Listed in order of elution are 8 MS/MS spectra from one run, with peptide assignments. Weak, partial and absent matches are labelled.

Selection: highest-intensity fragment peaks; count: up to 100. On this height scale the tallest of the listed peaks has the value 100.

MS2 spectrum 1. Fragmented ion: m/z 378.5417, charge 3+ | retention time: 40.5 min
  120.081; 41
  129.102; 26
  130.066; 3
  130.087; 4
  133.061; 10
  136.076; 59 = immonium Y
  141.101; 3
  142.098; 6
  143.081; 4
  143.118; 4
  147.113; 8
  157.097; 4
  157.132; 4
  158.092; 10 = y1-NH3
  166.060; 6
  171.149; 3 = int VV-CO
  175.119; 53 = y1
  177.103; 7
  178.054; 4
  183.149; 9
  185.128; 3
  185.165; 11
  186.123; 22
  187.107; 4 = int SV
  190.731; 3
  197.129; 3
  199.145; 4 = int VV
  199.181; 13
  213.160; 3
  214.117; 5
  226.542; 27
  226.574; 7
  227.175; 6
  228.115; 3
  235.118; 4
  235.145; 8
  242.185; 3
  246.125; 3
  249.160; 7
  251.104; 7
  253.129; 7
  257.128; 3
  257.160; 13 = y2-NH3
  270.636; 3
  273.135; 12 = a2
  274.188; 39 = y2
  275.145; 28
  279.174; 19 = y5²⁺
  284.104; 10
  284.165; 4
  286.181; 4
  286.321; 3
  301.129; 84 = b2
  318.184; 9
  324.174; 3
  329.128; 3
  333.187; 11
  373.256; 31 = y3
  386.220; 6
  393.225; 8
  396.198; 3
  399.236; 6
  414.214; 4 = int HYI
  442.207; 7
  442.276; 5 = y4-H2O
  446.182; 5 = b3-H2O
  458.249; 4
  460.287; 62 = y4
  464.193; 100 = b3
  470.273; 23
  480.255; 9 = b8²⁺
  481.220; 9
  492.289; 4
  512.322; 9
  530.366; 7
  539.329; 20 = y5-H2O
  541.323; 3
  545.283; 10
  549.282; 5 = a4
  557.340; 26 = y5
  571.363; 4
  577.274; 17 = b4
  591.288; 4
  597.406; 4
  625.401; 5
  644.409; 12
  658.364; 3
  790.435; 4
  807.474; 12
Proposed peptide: YHYIPSVVR
How sure: 0.99

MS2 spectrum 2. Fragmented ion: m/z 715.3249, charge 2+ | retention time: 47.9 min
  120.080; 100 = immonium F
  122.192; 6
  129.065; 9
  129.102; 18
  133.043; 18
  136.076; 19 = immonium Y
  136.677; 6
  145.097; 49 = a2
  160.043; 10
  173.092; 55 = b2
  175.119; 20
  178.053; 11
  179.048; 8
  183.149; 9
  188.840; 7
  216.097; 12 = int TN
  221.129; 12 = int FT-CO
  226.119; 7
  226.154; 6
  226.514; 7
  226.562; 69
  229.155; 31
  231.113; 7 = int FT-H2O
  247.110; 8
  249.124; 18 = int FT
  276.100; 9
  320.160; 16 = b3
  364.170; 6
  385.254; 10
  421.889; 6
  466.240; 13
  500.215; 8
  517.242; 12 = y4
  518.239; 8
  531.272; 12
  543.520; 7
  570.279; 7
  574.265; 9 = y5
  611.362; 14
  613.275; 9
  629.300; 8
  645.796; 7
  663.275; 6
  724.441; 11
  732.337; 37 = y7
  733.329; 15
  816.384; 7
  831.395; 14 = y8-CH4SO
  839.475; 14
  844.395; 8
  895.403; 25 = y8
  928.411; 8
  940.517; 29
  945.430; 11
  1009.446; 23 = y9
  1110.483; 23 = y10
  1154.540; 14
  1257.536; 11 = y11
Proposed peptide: TAFTNYGTGHIM(+15.99)T
How sure: 0.99

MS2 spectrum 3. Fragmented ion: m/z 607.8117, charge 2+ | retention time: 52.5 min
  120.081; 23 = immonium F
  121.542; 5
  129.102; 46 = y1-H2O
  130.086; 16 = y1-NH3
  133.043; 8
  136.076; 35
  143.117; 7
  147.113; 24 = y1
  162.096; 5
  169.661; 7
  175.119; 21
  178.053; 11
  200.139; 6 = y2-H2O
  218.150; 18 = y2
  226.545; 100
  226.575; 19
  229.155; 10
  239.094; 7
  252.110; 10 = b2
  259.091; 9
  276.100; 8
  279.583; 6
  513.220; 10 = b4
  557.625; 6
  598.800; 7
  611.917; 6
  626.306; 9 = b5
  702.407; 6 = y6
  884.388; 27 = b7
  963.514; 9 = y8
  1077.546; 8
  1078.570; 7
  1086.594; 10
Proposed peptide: HNNFLEEIAK
How sure: 0.99

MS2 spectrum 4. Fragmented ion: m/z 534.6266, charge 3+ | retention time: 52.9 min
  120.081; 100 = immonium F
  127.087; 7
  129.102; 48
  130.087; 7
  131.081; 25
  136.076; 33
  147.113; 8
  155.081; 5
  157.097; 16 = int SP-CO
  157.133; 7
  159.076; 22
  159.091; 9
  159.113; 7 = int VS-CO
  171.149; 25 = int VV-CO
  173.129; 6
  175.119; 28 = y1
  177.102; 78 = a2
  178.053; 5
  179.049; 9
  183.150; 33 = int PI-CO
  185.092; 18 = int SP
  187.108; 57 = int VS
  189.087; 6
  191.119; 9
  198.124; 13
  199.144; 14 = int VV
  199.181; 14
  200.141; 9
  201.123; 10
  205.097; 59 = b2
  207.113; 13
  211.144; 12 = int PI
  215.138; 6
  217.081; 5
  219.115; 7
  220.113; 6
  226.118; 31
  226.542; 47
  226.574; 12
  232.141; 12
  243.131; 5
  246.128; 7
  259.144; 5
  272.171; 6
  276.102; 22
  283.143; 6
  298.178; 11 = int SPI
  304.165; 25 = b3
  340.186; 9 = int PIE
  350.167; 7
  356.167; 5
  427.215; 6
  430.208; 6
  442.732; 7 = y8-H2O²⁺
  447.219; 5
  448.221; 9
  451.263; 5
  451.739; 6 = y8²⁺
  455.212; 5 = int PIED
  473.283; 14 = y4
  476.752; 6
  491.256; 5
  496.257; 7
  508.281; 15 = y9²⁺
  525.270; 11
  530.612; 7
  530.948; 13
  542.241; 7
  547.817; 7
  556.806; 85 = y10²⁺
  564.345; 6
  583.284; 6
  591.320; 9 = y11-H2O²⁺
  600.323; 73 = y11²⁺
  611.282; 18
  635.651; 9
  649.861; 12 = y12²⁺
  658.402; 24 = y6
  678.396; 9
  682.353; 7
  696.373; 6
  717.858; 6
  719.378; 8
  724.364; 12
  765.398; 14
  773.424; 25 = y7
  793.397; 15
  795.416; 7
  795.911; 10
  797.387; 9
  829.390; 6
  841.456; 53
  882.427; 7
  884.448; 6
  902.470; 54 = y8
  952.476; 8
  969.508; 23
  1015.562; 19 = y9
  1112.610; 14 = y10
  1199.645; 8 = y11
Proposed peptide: GFVVSPIEDGKGQIR
How sure: 0.99

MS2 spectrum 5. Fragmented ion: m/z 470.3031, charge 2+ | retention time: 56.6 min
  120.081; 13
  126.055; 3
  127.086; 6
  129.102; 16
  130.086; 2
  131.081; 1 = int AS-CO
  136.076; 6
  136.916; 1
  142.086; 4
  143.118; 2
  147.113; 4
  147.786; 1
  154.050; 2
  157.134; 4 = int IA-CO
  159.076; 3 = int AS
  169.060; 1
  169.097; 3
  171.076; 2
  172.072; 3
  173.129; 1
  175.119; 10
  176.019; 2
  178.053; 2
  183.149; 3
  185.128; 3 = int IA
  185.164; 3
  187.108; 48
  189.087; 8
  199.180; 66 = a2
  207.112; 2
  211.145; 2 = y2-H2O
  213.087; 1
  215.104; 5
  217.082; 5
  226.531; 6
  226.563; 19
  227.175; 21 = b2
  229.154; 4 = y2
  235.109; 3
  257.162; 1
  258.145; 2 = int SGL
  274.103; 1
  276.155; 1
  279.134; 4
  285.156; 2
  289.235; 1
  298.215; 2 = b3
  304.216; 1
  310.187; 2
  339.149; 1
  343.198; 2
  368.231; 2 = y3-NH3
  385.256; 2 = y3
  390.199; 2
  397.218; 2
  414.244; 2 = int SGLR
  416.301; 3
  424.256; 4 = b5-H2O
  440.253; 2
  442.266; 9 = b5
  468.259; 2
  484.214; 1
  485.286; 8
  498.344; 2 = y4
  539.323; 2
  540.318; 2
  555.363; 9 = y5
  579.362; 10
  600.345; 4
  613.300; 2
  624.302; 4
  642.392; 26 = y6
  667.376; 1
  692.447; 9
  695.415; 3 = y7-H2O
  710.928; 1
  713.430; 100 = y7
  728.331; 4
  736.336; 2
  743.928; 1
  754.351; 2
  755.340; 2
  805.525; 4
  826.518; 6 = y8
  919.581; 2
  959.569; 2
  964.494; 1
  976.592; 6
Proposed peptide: LIASGLRPI
How sure: 0.50
Lower-ranked matches: LIASGIRPI, probability 0.50
I/L variants: identical fragment masses.

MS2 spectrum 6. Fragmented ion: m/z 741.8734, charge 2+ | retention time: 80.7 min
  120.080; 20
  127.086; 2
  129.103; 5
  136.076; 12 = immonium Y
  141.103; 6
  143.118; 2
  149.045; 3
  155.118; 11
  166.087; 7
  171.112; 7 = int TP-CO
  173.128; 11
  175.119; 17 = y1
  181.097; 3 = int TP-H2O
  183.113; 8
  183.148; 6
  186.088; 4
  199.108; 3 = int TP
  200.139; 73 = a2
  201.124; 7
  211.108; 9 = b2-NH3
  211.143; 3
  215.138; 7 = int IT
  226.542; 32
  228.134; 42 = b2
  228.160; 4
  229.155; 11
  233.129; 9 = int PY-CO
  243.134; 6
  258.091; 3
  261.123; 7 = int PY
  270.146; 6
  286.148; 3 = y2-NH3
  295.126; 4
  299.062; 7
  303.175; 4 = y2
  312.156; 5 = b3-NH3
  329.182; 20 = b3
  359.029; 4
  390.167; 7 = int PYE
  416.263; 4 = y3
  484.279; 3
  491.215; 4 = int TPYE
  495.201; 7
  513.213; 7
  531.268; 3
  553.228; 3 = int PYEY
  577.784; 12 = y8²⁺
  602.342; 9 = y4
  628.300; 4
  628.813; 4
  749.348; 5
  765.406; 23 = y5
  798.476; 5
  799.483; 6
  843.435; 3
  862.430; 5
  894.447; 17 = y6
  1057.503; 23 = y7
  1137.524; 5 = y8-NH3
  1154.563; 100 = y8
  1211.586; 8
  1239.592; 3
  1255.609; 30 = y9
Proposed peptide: NITPYEYWLQR
How sure: 0.99

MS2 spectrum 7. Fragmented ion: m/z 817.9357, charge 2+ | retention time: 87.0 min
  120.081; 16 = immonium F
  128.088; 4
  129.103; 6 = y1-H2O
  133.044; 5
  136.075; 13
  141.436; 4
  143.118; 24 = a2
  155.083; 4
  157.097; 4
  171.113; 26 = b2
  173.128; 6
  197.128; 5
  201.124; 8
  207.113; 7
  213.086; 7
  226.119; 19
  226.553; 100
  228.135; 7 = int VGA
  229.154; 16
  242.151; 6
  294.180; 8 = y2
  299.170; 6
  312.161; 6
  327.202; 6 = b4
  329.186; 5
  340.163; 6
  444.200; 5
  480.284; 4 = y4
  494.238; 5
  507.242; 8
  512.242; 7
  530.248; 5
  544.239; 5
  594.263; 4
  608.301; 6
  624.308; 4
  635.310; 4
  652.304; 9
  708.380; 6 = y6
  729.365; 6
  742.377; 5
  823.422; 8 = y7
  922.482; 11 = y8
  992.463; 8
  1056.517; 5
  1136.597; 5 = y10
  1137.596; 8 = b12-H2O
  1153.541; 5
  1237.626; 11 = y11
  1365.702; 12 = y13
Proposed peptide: AVVGATDVVDVESVFK
How sure: 0.99

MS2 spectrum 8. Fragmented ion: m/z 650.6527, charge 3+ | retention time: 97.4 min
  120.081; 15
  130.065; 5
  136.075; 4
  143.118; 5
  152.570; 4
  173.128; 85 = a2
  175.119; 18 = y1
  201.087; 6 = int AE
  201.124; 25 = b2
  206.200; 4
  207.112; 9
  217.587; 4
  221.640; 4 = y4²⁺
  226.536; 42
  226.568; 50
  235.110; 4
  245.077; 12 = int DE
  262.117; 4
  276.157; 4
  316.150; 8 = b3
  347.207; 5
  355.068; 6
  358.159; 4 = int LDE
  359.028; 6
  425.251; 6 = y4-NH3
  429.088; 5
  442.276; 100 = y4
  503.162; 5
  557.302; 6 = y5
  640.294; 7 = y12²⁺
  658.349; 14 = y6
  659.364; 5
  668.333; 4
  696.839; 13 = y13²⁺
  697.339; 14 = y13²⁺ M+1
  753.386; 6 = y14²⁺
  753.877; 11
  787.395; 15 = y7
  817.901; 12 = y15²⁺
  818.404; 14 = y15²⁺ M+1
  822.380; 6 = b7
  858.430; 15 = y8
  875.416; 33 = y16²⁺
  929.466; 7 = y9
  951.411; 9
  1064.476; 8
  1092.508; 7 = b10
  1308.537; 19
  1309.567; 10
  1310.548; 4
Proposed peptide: SLDELIEQAAAETDPAVR with a sodium ion in place of a proton (+21.982 Da); the site is not settled
How sure: 0.90

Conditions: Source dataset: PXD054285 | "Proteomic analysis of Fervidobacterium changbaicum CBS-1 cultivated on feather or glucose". The sample analysed here came from Fervidobacterium changbaicum. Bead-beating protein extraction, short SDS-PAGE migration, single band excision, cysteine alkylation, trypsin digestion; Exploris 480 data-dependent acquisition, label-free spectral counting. Conditions of this sample: strain: CBS-1; genome: CP026721. Digest: trypsin. Measurements were performed with Orbitrap Exploris 480 as the instrument.